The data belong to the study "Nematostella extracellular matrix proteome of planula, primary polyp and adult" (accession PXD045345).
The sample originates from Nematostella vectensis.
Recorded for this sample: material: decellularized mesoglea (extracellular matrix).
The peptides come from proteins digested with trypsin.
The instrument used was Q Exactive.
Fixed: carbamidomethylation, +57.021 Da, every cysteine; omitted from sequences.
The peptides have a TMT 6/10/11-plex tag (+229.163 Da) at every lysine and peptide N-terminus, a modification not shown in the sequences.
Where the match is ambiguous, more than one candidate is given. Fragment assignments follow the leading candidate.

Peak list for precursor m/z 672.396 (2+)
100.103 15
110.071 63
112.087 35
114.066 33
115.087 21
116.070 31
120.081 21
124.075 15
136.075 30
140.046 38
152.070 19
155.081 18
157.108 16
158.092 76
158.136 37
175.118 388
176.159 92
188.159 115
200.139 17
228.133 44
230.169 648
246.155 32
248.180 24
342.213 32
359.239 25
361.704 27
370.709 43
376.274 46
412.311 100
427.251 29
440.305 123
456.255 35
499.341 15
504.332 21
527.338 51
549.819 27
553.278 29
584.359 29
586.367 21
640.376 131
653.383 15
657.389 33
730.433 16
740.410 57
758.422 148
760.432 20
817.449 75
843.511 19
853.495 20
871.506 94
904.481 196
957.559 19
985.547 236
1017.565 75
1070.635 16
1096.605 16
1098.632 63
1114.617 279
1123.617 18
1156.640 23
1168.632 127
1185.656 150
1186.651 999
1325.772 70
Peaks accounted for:
* 175.118 = y1 +R
* 246.155 = y2 +A
* 359.239 = y3 +L
* 586.367 = y5 +LN
* 760.432 = y7 +SS
* 817.449 = y8 +G
* 904.481 = y9 +S
* 1017.565 = y10 +I
* 440.305 = b2 +PI
* 527.338 = b3 +S
* 584.359 = b4 +G
* 758.422 = b6 +SS
* 871.506 = b7 +L
* 985.547 = b8 +N
* 1098.632 = b9 +L
* 157.108 = y1-18
* 158.092 = y1-17
* 342.213 = y3-17
* 456.255 = y4-17
* 653.383 = b5-18
* 740.410 = b6-18
* 853.495 = b7-18
* 412.311 = a2
* 499.341 = a3
* 843.511 = a7
* 957.559 = a8
* 1070.635 = a9
* 112.087 = imm(R-17)
* 230.169 = cleaved tag
Candidate: PISGSSLNLAR
Certainty: almost certain
Modified residues: only the fixed ones
Elemental formula: C55[13C]4H103N16[15N]O18
Calculated monoisotopic mass: 1342.7772 Da
Share of listed intensity explained: 50%
Backbone bonds with an ion: 9 of 10
Protein match: Uncharacterized protein (NEMVEDRAFT_v1g207973, A7S7G4)
Location: 1053-1063
Termini: one end was not made by the enzyme
Residues whose order the peaks leave open: none